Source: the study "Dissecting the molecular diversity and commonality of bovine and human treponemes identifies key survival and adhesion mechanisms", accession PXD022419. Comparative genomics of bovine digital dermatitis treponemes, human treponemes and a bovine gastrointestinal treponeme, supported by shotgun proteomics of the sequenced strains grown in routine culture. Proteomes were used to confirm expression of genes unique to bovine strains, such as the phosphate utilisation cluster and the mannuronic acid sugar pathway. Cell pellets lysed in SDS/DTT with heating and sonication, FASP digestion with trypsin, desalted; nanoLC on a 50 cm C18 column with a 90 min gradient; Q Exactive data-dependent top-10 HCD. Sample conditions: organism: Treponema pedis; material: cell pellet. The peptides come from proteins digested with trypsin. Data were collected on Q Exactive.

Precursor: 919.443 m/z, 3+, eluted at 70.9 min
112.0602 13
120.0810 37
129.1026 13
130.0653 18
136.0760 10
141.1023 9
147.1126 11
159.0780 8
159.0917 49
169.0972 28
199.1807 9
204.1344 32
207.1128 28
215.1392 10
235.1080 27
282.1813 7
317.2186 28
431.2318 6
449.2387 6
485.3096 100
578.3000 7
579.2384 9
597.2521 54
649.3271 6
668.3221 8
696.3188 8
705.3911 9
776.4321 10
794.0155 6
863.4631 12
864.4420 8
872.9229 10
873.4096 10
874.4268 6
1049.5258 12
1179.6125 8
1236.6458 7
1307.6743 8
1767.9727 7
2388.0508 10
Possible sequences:
1) SFLTFAESEPPEGTDVWSAGYPALGK: 90%
PTMs: none | Formula: C127H182N28O41 | Monoisotopic mass: 2755.3017 Da | Bond coverage: 10 of 25 | Stretches of unproven order: S1-F2, L3-T4, F5-E9, P10-W17, G20-Y21, P22-A23
Peaks accounted for:
112.0602 13 none
120.0810 37 imm F
129.1026 13 y1-H2O
130.0653 18 none
136.0760 10 imm Y
141.1023 9 int(PA-CO)
147.1126 11 y1
159.0780 8 int(GT)
159.0917 49 imm W
169.0972 28 int(PA)
199.1807 9 none
204.1344 32 y2
207.1128 28 a2
215.1392 10 int(LT)
235.1080 27 b2
282.1813 7 int(PAL)
317.2186 28 y3
431.2318 6 b4-H2O
449.2387 6 b4
485.3096 100 y5
578.3000 7 b5-H2O
579.2384 9 none
597.2521 54 int(PPEGTD)
649.3271 6 b6-H2O
668.3221 8 none
696.3188 8 none
705.3911 9 y7
776.4321 10 y8
794.0155 6 none
863.4631 12 y9
864.4420 8 none
872.9229 10 y17 2+
873.4096 10 none
874.4268 6 none
1049.5258 12 none
1179.6125 8 none
1236.6458 7 none
1307.6743 8 none
1767.9727 7 none
2388.0508 10 none